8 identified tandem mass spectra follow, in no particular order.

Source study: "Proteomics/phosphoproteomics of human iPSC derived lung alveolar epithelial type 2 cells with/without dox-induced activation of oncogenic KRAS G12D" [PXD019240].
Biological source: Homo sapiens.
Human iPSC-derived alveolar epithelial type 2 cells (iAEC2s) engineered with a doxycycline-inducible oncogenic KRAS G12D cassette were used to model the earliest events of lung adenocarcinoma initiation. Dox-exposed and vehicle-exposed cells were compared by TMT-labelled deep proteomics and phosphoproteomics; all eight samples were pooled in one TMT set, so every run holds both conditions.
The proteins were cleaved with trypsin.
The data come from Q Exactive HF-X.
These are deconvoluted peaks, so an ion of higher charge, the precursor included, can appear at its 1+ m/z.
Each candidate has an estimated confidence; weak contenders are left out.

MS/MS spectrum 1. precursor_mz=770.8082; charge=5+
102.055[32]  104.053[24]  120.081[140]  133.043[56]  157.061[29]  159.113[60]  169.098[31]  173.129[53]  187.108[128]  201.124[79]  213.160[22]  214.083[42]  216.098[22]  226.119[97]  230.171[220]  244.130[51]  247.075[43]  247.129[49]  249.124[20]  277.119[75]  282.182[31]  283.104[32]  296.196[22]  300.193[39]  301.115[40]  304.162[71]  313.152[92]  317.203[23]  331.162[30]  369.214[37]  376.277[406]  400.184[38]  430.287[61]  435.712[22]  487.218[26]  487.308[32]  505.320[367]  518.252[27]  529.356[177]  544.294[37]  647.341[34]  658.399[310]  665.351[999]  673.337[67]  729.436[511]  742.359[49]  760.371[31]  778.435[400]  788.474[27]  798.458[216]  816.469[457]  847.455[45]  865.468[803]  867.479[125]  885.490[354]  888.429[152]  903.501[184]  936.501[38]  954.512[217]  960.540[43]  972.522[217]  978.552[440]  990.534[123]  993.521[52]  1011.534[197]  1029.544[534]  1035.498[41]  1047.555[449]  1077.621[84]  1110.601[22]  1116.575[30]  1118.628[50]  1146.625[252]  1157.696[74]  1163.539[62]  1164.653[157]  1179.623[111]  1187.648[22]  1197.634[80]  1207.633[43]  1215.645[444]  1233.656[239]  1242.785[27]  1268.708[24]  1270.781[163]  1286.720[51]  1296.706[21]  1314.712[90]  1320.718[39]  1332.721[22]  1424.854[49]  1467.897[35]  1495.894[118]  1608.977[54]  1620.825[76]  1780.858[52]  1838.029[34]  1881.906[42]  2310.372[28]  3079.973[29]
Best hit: (tmt)-VLEDNK(tmt)LPGAIC(cam)SLTC(cam)GGADIGTAMAK(tmt)DER
ID confidence: good, 90%
Also possible: -
Elemental formula: C154[13C]12H280N41[15N]3O53S3
Order not fixed by the main ion series: V1-K6, P8-G9, C12-L14, G17-D20, G22-D28, E29-R30
Identified fragments: 102.06 (immonium E); 104.05 (immonium M); 133.04 (immonium C(cam)); 230.17 (tag ion); 304.16 (y2); 1157.70 (b6); 1207.63 (y9); 1242.79 (a7); 1270.78 (b7); 1320.72 (y10); 1424.85 (b9); 1467.90 (a10); 1495.89 (b10); 1608.98 (b11); 1620.83 (y14); 1780.86 (y15); 1838.03 (b13-H2O); 1881.91 (y16)

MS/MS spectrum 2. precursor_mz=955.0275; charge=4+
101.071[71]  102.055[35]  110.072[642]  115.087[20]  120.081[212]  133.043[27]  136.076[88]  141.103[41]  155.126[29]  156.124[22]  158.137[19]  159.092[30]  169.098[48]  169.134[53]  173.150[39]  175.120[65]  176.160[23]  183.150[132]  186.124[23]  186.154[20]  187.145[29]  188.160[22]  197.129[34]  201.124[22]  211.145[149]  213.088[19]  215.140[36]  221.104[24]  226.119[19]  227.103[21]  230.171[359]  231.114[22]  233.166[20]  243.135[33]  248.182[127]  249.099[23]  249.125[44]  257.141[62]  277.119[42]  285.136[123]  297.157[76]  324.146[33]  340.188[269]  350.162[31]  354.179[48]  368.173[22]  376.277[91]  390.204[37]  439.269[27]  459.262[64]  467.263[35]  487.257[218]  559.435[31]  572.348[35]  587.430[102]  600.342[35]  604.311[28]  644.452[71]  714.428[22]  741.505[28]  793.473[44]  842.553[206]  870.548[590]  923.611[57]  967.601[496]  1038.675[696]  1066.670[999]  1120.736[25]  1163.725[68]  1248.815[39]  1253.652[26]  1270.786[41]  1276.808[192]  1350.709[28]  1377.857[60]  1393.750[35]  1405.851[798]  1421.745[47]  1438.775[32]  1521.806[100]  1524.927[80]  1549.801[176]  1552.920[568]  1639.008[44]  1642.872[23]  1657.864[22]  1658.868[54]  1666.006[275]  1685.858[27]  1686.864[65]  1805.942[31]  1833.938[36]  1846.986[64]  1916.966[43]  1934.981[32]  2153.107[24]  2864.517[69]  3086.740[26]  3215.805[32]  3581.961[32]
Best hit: (tmt)-K(tmt)GPEPVPLEFIPAQGLLGRPGELC(cam)AQHFTLS
ID confidence: good, 90%
Also possible: -
Elemental formula: C169[13C]8H280N42[15N]2O47S
Order not fixed by the main ion series: P12-L16, L17-Q26, H27-S31
Identified fragments: 101.07 (immonium Q); 102.06 (immonium E); 110.07 (immonium H); 120.08 (immonium F); 133.04 (immonium C(cam)); 141.10 (int. PA-CO); 169.10 (int. PA); 169.13 (int. PV-CO); 183.15 (int. PL-CO); 187.15 (int. TL-CO); 197.13 (int. PV); 201.12 (y2-H2O); 211.15 (int. PL); 215.14 (int. TL); 227.10 (int. PE); 230.17 (tag ion); 231.11 (int. FT-H2O); 243.14 (int. LE); 249.13 (int. FT); 257.14 (int. HF-CO); 277.12 (int. EF); 285.14 (int. HF); 297.16 (int. PAQ); 340.19 (int. PLE); 354.18 (int. PAQG); 390.20 (int. LEF); 467.26 (int. PAQGL); 487.26 (int. PLEF); 559.44 (a1); 587.43 (b1); 600.34 (int. PLEFI); 604.31 (y5); 644.45 (b2); 741.51 (b3); 842.55 (a4); 870.55 (b4); 967.60 (b5); 1038.68 (a6); 1066.67 (b6); 1163.73 (b7); 1248.82 (a8); 1276.81 (b8); 1377.86 (a9); 1405.85 (b9); 1524.93 (a10); 1552.92 (b10); 1666.01 (b11); 1685.86 (y15); 3581.96 (b29-NH3)

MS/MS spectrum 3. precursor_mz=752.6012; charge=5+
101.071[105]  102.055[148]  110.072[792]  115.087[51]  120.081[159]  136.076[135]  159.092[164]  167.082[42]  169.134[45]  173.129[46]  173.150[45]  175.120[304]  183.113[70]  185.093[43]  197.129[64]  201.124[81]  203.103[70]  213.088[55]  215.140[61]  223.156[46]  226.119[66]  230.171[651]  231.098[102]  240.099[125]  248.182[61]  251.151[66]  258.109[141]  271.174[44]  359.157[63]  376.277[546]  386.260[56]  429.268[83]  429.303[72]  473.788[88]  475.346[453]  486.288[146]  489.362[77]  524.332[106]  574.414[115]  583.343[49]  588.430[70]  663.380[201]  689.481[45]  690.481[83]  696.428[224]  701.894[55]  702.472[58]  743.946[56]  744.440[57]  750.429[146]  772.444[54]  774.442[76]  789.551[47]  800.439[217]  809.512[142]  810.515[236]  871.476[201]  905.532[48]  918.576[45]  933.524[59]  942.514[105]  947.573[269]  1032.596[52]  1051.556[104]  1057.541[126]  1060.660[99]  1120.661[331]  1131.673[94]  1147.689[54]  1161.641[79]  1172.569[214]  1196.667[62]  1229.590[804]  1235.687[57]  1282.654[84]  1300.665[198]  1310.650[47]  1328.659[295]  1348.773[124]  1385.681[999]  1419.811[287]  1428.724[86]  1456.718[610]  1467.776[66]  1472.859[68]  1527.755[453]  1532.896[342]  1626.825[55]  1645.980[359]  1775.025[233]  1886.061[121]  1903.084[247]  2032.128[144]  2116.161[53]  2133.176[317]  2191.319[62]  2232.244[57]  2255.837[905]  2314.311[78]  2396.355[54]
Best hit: (tmt)-QAPHHAADDGVGAAVTEQELLALDTIRPEHVLR
ID confidence: firm, 99%
Also possible: -
Elemental formula: C160[13C]4H265N48[15N]O52
Order not fixed by the main ion series: Q1-A2, P3-H4, T25-R27, P28-E29, H30-L32
Identified fragments: 101.07 (immonium Q); 102.06 (immonium E); 110.07 (immonium H); 173.13 (int. VT-CO); 175.12 (y1); 183.11 (int. VT-H2O); 197.13 (int. TI-H2O); 201.12 (int. VT); 203.10 (int. TE-CO); 213.09 (int. TE-H2O); 215.14 (int. TI); 230.17 (tag ion); 231.10 (int. TE); 240.10 (int. EQ-H2O); 258.11 (int. EQ); 359.16 (int. TEQ); 429.27 (b2); 524.33 (y4); 663.38 (b4); 701.89 (y12-NH3^2); 750.43 (y6); 772.44 (a5); 800.44 (b5); 871.48 (b6); 942.51 (b7); 1057.54 (b8); 1120.66 (y9); 1172.57 (b9); 1229.59 (b10); 1235.69 (y10); 1300.67 (a11); 1310.65 (b11-H2O); 1328.66 (b11); 1348.77 (y11); 1385.68 (b12); 1419.81 (y12); 1428.72 (a13); 1456.72 (b13); 1527.76 (b14); 1532.90 (y13); 1626.83 (b15); 1645.98 (y14); 1775.03 (y15); 1886.06 (y16-NH3); 1903.08 (y16); 2032.13 (y17); 2116.16 (y18-NH3); 2133.18 (y18); 2232.24 (y19)

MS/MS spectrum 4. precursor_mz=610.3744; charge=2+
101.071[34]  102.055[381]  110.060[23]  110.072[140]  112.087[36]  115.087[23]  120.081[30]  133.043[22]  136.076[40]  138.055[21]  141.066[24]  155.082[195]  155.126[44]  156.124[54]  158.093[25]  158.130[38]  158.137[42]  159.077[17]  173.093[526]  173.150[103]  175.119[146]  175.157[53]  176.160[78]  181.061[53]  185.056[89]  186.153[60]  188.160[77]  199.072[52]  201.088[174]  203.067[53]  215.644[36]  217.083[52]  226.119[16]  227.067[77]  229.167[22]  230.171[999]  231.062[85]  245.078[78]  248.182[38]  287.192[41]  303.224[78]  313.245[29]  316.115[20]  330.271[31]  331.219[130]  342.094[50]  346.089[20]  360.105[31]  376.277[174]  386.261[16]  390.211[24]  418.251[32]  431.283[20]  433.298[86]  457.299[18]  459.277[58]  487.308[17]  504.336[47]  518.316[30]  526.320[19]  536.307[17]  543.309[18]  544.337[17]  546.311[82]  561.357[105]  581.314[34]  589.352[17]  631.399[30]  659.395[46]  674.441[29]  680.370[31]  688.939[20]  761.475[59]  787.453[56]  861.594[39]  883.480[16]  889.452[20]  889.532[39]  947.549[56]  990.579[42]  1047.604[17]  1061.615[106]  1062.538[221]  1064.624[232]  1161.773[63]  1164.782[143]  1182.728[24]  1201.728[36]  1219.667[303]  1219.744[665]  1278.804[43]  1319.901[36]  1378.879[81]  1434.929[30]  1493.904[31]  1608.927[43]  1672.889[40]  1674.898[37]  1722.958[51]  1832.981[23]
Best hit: (tmt)-TQSIQGK(tmt)
ID confidence: good, 90%
Also possible: -
Elemental formula: C47[13C]8H96N12[15N]2O16
Order not fixed by the main ion series: none
Identified fragments: 101.07 (immonium Q); 230.17 (tag ion); 303.22 (a1); 331.22 (b1); 376.28 (y1); 431.28 (a2); 433.30 (y2); 459.28 (b2); 518.32 (a3); 546.31 (b3); 561.36 (y3); 631.40 (a4); 659.40 (b4); 674.44 (y4); 761.48 (y5); 787.45 (b5); 889.53 (y6); 1219.74 (p)

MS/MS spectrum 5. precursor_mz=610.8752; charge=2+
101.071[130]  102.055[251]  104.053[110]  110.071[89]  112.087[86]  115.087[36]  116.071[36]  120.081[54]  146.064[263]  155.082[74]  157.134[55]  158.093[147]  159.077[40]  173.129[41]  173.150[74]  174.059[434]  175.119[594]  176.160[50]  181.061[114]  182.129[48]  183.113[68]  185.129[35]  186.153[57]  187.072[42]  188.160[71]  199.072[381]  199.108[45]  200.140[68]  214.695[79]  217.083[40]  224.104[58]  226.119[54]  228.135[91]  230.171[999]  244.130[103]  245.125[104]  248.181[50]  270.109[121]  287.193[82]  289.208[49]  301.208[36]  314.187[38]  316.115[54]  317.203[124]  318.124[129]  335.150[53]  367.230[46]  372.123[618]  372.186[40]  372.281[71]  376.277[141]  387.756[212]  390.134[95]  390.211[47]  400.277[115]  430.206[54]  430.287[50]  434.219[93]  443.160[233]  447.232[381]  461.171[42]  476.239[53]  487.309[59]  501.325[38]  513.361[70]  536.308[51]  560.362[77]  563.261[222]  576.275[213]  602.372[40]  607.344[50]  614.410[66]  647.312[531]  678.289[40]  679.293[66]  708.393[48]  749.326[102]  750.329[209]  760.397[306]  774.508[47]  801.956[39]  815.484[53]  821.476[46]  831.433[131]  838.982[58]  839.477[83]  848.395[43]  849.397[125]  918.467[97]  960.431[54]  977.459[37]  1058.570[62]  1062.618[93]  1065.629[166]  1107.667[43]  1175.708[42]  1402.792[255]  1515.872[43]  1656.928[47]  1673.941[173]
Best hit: (tmt)-GLLTAC(cam)K(tmt)
ID confidence: good, 90%
Also possible: -
Elemental formula: C48[13C]8H99N11[15N]2O14S
Order not fixed by the main ion series: none
Identified fragments: 230.17 (tag ion); 287.19 (b1); 372.28 (a2); 376.28 (y1); 400.28 (b2); 513.36 (b3); 536.31 (y2); 607.34 (y3); 614.41 (b4); 708.39 (y4); 821.48 (y5)

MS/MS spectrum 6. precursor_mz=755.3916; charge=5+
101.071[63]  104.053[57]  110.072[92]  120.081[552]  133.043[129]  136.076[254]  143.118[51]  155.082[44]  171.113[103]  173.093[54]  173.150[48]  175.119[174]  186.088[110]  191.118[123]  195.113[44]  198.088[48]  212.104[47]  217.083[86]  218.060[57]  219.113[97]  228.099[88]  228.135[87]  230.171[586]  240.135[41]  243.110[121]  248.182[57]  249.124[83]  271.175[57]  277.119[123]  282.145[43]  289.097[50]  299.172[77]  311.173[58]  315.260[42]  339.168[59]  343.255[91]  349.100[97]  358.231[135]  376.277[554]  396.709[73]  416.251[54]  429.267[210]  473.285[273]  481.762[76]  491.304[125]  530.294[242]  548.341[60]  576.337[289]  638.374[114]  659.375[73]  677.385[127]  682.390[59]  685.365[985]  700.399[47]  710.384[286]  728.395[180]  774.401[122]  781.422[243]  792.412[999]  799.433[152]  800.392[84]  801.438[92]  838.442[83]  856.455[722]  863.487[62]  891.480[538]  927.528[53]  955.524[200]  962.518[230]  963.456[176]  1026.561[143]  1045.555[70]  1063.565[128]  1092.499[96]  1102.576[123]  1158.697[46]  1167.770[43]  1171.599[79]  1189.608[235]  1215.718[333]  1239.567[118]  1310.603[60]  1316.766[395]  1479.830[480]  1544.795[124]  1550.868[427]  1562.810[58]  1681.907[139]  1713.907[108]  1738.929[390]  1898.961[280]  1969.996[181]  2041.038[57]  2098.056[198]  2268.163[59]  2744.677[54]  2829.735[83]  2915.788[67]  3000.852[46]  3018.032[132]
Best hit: (tmt)-QAFTDVATGSLGQGLGAAC(cam)GMAYTGK(tmt)YFDK(tmt)
ID confidence: firm, 99%
Also possible: -
Elemental formula: C159[13C]12H265N38[15N]3O50S2
Order not fixed by the main ion series: G9-Q13
Identified fragments: 101.07 (immonium Q); 104.05 (immonium M); 120.08 (immonium F); 133.04 (immonium C(cam)); 136.08 (immonium Y); 143.12 (int. VA-CO); 155.08 (int. AT-H2O); 171.11 (int. VA); 173.09 (int. AT); 186.09 (int. GQ); 191.12 (int. AF-CO); 217.08 (int. TD); 218.06 (int. C(cam)G); 219.11 (int. AF); 228.14 (int. GLG); 230.17 (tag ion); 243.11 (int. GQG); 249.12 (int. FT); 289.10 (int. AC(cam)G); 299.17 (int. LGQ); 349.10 (int. C(cam)GM); 358.23 (b1); 376.28 (y1); 429.27 (b2); 491.30 (y2); 548.34 (a3); 576.34 (b3); 638.37 (y3); 659.38 (b4-H2O); 677.39 (b4); 774.40 (b5-H2O); 792.41 (b5); 801.44 (y4); 863.49 (a6); 891.48 (b6); 962.52 (b7); 1045.56 (b8-H2O); 1063.57 (b8); 1102.58 (b9-H2O); 1158.70 (y5); 1189.61 (b10-H2O); 1215.72 (y6); 1316.77 (y7); 1479.83 (y8); 1544.80 (b14-H2O); 1550.87 (y9); 1562.81 (b14); 1681.91 (y10); 1738.93 (y11); 1898.96 (y12); 1970.00 (y13); 2041.04 (y14); 2098.06 (y15); 2268.16 (y17)

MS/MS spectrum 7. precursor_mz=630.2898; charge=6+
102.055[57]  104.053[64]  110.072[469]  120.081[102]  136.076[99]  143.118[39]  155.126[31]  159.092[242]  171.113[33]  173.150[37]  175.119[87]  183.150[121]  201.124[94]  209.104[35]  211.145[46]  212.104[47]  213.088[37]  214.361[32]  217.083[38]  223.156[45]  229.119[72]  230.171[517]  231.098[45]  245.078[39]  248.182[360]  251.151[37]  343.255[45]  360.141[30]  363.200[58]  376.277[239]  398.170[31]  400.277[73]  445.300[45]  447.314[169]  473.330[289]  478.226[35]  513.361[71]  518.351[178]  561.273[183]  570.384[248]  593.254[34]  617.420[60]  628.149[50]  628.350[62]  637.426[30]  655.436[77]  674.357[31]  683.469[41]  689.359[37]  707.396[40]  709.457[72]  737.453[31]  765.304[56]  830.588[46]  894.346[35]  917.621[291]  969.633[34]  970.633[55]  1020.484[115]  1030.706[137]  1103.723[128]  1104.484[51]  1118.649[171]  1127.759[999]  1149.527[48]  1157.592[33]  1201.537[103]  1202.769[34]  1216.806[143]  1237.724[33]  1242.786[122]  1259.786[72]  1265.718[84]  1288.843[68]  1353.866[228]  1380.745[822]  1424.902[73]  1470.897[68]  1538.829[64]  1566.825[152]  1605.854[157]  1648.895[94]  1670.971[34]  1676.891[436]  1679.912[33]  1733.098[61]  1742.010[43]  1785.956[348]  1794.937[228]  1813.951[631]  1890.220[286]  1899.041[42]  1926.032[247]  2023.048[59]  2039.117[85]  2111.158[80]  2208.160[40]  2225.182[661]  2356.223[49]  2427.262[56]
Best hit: (tmt)-LGLGIDEDDPTADDTSAAVTEEMPPLEGDDDTSR
ID confidence: good, 90%
Also possible: -
Elemental formula: C152[13C]4H247N38[15N]O67S
Order not fixed by the main ion series: D6-D9, P10-M23, P25-L26, G28-D29, T32-S33
Identified fragments: 102.06 (immonium E); 104.05 (immonium M); 175.12 (y1); 230.17 (tag ion); 343.26 (b1); 363.20 (y3); 400.28 (b2); 478.23 (y4); 513.36 (b3); 570.38 (b4); 593.25 (y5); 683.47 (b5); 765.30 (y7); 894.35 (y8); 1104.48 (y10); 1157.59 (b9); 1201.54 (y11)

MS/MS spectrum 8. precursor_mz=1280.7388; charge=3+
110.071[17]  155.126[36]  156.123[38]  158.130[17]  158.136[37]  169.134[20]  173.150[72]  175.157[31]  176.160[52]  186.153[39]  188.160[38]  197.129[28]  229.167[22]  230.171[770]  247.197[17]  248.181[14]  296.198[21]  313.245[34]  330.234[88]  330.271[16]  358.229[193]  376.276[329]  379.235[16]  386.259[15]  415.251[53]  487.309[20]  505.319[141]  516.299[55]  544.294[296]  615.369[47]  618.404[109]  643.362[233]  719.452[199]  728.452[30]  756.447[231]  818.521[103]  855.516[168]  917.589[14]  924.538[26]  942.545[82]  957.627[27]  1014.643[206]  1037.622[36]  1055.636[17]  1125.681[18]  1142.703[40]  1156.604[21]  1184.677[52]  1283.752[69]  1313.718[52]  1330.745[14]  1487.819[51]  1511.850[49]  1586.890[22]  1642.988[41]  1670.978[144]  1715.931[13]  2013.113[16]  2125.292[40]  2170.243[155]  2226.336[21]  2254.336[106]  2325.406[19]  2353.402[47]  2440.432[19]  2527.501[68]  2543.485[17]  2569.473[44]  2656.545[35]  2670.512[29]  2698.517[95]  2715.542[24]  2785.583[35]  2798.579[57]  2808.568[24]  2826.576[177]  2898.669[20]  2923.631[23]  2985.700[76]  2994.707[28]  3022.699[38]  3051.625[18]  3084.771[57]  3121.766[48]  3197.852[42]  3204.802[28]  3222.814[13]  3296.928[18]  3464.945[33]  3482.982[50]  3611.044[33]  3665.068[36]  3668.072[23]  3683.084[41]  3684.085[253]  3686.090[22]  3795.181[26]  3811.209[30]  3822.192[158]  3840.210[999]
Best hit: (tmt)-QGEVIVSIEEK(tmt)PK(tmt)EVSEEQPVVTLEK(tmt)
ID confidence: firm, 99%
Also possible: -
Elemental formula: C160[13C]16H295N35[15N]4O54
Order not fixed by the main ion series: P12-K13
Identified fragments: 169.13 (int. PV-CO); 197.13 (int. PV); 230.17 (tag ion); 296.20 (int. PVV); 330.23 (a1); 358.23 (b1); 376.28 (y1); 415.25 (b2); 487.31 (y2-H2O); 505.32 (y2); 516.30 (a3); 544.29 (b3); 615.37 (a4); 618.40 (y3); 643.36 (b4); 719.45 (y4); 728.45 (a5); 756.45 (b5); 818.52 (y5); 855.52 (b6); 917.59 (y6); 924.54 (b7-H2O); 942.55 (b7); 1014.64 (y7); 1037.62 (b8-H2O); 1055.64 (b8); 1125.68 (y8-NH3); 1142.70 (y8); 1184.68 (b9); 1313.72 (b10); 1487.82 (y11); 1511.85 (b21^2); 1586.89 (y12); 1642.99 (a11); 1670.98 (b11); 1715.93 (y13); 2125.29 (b13); 2170.24 (y15); 2226.34 (a14); 2254.34 (b14); 2325.41 (a15); 2353.40 (b15); 2440.43 (b16); 2527.50 (y16); 2569.47 (b17); 2656.55 (y17); 2670.51 (a18); 2698.52 (b18); 2785.58 (y18); 2798.58 (a19); 2808.57 (b19-H2O); 2826.58 (b19); 2898.67 (y19); 2923.63 (b20); 2985.70 (y20); 2994.71 (a21); 3022.70 (b21); 3084.77 (y21); 3121.77 (b22); 3197.85 (y22); 3204.80 (b23-H2O); 3222.81 (b23); 3296.93 (y23); 3464.95 (b25); 3482.98 (y25); 3840.21 (p)